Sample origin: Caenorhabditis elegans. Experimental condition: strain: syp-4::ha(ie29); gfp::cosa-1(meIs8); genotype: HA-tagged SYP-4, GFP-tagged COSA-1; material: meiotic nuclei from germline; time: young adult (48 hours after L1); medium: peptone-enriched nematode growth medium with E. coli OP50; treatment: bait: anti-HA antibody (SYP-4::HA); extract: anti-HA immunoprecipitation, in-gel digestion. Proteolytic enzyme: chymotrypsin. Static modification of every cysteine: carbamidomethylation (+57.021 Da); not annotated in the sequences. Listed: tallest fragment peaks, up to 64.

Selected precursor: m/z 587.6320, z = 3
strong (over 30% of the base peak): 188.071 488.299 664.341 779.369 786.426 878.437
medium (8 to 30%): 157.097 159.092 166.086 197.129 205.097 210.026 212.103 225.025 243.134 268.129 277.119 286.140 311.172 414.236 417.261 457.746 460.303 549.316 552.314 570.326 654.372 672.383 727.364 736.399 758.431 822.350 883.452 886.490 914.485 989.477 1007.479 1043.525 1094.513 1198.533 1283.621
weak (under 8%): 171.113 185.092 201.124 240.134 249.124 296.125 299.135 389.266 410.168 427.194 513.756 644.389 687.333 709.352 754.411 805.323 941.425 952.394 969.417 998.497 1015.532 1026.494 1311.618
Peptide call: GVKPTSPSEVDDRNLF (confidence 99%)
Molecular formula: C76H121N21O27 | Calculated monoisotopic mass: 1759.8741 Da | Error: +0.1 ppm | Share of listed intensity explained: 32% | Cleavages seen: 9 of 15 | Species: Caenorhabditis elegans | Order not fixed by the main ion series: G1-V2, K3-S6, R13-L15
Interpreted peaks: 157.097 b2, 166.086 y1, 268.129 internal PTS-H2O, 286.140 internal PTS, 414.236 internal KPTS, 549.316 y4, 552.314 b6-H2O, 570.326 b6, 664.341 y5, 736.399 b8-H2O, 754.411 b8, 779.369 y6, 878.437 y7, 883.452 b9, 989.477 y8-H2O, 1007.479 y8, 1094.513 y9